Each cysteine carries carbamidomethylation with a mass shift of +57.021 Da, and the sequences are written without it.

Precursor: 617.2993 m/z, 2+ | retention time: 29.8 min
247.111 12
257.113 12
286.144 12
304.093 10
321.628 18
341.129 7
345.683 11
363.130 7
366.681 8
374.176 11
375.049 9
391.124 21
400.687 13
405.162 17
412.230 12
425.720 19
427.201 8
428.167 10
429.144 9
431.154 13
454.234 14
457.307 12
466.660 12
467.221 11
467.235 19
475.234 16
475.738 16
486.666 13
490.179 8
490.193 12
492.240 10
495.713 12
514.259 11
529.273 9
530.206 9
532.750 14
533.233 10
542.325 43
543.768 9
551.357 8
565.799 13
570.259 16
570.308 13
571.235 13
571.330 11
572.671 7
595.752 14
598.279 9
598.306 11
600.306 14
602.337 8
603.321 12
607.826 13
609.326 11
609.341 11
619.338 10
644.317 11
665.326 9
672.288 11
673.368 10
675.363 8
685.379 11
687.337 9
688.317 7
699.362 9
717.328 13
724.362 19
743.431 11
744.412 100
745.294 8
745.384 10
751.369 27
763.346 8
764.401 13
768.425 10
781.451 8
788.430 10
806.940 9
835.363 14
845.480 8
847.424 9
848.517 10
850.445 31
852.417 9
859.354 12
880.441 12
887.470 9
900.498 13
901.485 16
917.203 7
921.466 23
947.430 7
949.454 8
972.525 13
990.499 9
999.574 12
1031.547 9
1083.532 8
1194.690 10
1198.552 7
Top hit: SDMGVAMGLQPK, 0.99
Error: -4.3 ppm
Bonds covered: 6 of 11
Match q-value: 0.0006
Source protein: Nonspecific lipid-transfer protein (CCNA_02337, A0A0H3CBU0)
Species: Caulobacter vibrioides
Neutral mass: 1232.584 Da
Peptide ends: one end was not made by the enzyme
Identified fragments: a4 (363.13), b4 (391.12), b5 (490.19), y5 (542.33), y6 (673.37), y7 (744.41), y9 (900.50), y10 (1031.55)

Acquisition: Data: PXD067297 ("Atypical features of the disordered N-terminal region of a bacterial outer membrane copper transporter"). Organism: Caulobacter vibrioides NA1000. Experimental condition: strain: NA1000; medium: PYE. enzyme=trypsin. The peptides were measured on timsTOF Pro.